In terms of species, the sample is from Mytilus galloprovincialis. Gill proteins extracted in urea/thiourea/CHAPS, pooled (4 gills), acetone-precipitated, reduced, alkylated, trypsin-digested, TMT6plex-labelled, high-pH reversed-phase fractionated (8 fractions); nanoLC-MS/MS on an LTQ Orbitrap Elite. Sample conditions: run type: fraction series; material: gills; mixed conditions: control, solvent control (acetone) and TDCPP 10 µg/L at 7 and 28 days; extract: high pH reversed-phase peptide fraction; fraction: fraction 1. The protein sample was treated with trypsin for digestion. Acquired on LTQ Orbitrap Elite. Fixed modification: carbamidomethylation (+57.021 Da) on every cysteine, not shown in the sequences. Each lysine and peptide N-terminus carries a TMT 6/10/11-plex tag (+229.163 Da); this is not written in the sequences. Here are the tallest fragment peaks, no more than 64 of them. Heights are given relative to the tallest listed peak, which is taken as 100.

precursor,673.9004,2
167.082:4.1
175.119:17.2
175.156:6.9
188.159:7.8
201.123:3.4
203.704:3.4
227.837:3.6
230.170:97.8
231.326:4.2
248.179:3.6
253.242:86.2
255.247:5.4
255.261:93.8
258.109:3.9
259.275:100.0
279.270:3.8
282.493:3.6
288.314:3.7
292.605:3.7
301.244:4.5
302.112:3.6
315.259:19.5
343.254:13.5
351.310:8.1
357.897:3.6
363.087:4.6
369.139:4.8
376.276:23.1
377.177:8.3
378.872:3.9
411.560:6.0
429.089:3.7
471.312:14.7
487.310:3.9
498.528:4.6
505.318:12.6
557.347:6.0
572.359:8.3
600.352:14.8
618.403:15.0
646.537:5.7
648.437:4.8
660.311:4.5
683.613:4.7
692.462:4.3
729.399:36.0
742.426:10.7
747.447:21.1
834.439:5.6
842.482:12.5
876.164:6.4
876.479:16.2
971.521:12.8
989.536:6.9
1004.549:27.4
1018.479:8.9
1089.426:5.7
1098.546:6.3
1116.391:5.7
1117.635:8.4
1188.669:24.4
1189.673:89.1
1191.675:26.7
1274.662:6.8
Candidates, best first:
1) IQEEIEK, probable
2) LQEELEK, unlikely
These differ only by I and L, which have the same mass.
Mods: only the fixed ones; Chemical formula: C54[13C]8H105N11[15N]2O19; Precursor mass error: +0.3 ppm; Matched intensity: 35%; Backbone bonds with an ion: 6 of 6; Order not fixed by the main ion series: none
Marked peaks for the leading candidate: y1 = 376.28, y2 = 505.32, y3 = 618.40, y4 = 747.45, y5 = 876.48, y6 = 1004.55, b1 = 343.25, b2 = 471.31, b3 = 600.35, b4 = 729.40, b5 = 842.48, b6 = 971.52, y2-H2O = 487.31, a1 = 315.26, a3 = 572.36, whole tag = 230.17